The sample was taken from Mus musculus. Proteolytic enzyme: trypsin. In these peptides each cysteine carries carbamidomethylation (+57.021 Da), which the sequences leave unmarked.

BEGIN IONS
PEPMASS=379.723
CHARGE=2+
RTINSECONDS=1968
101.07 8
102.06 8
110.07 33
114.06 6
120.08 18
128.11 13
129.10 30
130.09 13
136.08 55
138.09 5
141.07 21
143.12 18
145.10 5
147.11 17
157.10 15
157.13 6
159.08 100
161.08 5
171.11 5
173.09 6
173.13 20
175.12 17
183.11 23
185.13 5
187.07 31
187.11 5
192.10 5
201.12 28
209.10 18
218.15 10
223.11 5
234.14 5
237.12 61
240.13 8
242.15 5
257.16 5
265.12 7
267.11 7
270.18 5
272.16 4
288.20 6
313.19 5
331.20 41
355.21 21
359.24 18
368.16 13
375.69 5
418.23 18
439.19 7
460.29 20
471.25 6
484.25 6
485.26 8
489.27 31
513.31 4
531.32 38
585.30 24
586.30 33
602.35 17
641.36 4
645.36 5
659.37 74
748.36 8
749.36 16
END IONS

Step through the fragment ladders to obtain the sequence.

Precursor m/z = 379.723, charge = 2+, neutral mass = 757.431 Da.

y ions, from the C-terminus, starting at water plus a proton (19.018):
y1 147.11: +128.09 = K
y2 234.14: +87.03 = S
y3 331.20: +97.06 = P
y4 418.23: +87.03 = S
y5 489.27: +71.04 = A
y6 602.35: +113.08 = L/I
y7 659.37: +57.02 = G
Beyond the last y ion, up to the whole peptide (MH+): 99.07 = V

b ladder as read from the N-terminus, with a proton (1.007) as the base:
b? 157.10: +156.09 = a gap that could be R, or G + V
b? 270.18: +113.08 = L/I

Spectrum assigned to VGLASPSK (calc. 757.433 Da). Telling L from I takes more than these masses.

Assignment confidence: 99%
Fragment annotation: a2 (129.10), y1-NH3 (130.09), y1 (147.11), b2 (157.10), y2 (234.14), int. GLA (242.15), b3 (270.18), int. LAS (272.16), y3-H2O (313.19), y3 (331.20), y4 (418.23), y5-H2O (471.25), y5 (489.27), y6 (602.35), y7-H2O (641.36), y7 (659.37)
Probable second peptide in the scan: DAVTYTEHAK (3+, m/z 378.85): b2 (187.07), y2 (218.15), y3 (355.21), y4 (484.25), y5 (585.30), y6 (748.36)